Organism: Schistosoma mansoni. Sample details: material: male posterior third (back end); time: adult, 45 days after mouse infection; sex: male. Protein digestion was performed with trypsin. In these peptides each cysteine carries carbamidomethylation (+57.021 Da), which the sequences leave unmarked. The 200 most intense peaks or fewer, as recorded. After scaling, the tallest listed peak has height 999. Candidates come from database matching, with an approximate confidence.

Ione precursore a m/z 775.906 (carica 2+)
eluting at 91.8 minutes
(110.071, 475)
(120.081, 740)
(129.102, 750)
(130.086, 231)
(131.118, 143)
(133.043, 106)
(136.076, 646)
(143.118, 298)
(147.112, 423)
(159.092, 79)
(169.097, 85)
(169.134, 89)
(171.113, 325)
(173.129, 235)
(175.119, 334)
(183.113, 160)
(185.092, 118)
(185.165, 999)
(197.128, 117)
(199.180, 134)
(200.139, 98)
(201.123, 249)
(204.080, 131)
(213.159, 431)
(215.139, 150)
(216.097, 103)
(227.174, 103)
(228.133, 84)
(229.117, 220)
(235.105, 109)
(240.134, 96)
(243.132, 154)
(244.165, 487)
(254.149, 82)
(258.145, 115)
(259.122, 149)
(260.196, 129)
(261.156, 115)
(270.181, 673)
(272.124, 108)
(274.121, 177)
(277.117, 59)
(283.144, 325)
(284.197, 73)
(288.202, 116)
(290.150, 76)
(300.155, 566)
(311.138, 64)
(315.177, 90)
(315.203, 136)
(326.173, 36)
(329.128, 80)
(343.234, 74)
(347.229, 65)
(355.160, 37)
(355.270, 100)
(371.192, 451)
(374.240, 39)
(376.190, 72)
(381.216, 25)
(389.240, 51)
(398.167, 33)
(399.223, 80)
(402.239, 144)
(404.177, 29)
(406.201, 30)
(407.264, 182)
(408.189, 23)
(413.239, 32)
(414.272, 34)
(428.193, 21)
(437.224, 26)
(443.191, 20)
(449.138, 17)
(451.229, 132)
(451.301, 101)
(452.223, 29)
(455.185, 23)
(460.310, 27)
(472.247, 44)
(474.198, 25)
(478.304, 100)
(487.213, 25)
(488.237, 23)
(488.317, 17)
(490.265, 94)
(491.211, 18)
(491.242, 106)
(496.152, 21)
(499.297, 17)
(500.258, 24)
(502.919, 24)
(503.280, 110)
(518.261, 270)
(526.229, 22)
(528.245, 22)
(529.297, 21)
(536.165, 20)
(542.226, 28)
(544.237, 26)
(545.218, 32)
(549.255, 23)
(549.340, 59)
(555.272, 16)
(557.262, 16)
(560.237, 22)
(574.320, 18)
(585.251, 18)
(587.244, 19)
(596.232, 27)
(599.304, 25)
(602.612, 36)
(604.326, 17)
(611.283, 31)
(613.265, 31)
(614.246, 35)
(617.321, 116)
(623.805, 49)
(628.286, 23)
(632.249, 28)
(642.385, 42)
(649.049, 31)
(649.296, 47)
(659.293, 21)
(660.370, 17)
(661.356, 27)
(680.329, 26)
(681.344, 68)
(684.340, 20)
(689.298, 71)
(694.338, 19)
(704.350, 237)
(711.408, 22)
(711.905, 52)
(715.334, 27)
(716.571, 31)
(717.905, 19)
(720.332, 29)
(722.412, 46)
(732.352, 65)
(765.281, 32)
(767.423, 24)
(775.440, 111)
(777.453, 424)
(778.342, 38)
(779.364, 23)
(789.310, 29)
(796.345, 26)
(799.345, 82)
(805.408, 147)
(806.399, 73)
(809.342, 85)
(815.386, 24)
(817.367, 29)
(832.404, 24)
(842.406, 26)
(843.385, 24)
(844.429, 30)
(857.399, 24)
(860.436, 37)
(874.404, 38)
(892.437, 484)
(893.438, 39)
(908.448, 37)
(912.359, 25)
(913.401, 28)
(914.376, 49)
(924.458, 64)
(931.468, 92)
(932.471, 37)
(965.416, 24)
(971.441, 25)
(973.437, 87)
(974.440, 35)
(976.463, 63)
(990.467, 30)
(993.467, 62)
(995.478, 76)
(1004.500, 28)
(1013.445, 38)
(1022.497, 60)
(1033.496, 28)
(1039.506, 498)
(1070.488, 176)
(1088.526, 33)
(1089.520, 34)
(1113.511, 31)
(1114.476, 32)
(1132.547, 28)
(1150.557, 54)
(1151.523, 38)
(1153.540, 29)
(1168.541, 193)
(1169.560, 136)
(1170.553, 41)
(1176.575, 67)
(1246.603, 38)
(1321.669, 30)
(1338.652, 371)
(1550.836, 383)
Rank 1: VIGLEFSTSNTSAPK
ID confidence: 0.99
Modifications: none
Explained intensity: 37%
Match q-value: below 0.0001
Observed mass: 1549.797 Da
Explained peaks:
147.112  y1 +K
244.165  y2 +P
315.203  y3 +A
402.239  y4 +S
503.280  y5 +T
617.321  y6 +N
704.350  y7 +S
805.408  y8 +T
892.437  y9 +S
1039.506  y10 +F
1168.541  y11 +E
1338.652  y13 +GL
213.159  b2 +VI
270.181  b3 +G
129.102  y1-H2O
130.086  y1-NH3
599.304  y6-H2O
1151.523  y11-NH3
1132.547  b11-NH3
185.165  a2
284.197  internal-IGL
300.155  internal-GLE
404.177  internal-TSNT
413.239  internal-IGLE
120.081  imm F
893.438  y9 isotope